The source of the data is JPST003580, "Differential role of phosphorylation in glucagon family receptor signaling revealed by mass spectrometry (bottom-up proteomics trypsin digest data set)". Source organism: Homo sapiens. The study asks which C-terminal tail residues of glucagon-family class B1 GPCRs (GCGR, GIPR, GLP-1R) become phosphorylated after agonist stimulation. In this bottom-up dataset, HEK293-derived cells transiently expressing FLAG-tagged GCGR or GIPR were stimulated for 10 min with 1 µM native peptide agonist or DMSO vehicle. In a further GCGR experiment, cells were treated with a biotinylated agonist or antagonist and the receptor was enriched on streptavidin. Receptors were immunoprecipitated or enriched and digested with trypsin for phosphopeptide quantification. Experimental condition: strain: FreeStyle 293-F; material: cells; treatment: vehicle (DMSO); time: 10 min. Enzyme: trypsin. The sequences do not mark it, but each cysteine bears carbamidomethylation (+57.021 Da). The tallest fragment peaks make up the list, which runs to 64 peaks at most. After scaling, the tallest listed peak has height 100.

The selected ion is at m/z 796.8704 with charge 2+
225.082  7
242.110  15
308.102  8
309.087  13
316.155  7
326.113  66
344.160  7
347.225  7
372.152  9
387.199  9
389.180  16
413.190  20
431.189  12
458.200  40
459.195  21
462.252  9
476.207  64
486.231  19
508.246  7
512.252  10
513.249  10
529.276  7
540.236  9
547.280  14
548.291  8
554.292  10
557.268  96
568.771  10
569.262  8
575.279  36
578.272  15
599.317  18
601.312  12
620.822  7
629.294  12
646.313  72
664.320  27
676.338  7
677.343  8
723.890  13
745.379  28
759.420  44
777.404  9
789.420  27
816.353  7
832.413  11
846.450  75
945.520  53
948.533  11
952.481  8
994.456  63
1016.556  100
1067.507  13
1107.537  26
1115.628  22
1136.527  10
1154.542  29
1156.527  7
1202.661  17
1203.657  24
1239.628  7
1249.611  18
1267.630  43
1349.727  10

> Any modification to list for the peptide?
No modifications to list.

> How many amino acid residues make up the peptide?
13 residues long.

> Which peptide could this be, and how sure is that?
IQEHPAIYDSICF [very high]

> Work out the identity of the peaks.
326.113 y2, 1267.630 b11, 1154.542 b10, 789.420 b7, 1249.611 b11-H2O, 1067.507 b9, 1136.527 b10-H2O, 568.771 b10-H2O 2+, 952.481 b8, 308.102 y2-H2O, 569.262 b10-NH3 2+, 508.246 b4, 1239.628 a11, 676.338 b6

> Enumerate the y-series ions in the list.
y2.

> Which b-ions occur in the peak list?
b4, b6, b7, b8, b9, b10 and b11.

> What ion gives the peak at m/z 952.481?
Peak at m/z 952.481, assigned b8: the first 8 residues (IQEHPAIY), charge 1+.

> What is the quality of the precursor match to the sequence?
Using the theoretical m/z of 796.8743, one obtains an error of -4.9 ppm.